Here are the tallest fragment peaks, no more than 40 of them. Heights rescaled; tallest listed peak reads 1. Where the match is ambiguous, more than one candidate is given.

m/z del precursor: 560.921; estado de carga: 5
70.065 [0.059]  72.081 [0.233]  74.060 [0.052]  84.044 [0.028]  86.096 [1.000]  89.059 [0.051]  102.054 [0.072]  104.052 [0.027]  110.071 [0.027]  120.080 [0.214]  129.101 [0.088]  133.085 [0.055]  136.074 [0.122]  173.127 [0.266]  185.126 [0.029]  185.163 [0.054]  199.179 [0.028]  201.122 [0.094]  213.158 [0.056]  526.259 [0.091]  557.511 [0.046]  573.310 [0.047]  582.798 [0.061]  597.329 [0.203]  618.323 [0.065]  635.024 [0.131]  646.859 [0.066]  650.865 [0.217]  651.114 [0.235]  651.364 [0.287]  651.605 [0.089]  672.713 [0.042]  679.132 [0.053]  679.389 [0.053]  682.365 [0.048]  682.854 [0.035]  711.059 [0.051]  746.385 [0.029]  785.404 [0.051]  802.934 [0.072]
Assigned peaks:
y8(2+): 526.259
y9(2+) +L: 582.798
y10(2+) +A: 618.323
y11(2+) +K: 682.365
y12(2+) +Q: 746.385
y13(2+) +I: 802.934
y15(3+) +GK: 597.329
y16(3+) +L: 635.024
y17(3+) +L: 672.713
y18(3+) +D: 711.059
b2 +SL: 201.122
b7: 785.404
a2: 173.127
parent-17(5+): 557.511
int(LA): 185.126
immonium E-18: 84.044
immonium L/I: 86.096
immonium E: 102.054
immonium Y: 136.074
Potential peptides:
* SLERLADLLGKIQKALGEYLERER (prob. 90%)
Formula: C123H210N36O38
Calculated monoisotopic mass: 2799.5607 Da
Matched intensity: 55%
Cleavages seen: 11 of 23
Protein match: Cytoplasmic dynein 1 heavy chain 1 (DYNC1H1, Q14204)
Position in protein: 1600-1623
Organism: Homo sapiens
Observed mass: 2799.569 Da
Residues the ladder does not order: S1-L2, E3-A6, G10-K11, G17-R24

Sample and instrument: In terms of species, the sample is from Homo sapiens. Recorded for this sample: strain: U2OS; material: cells; method: SILAC labelling, Q Exactive. Protease: trypsin. How were the ions fragmented? By HCD.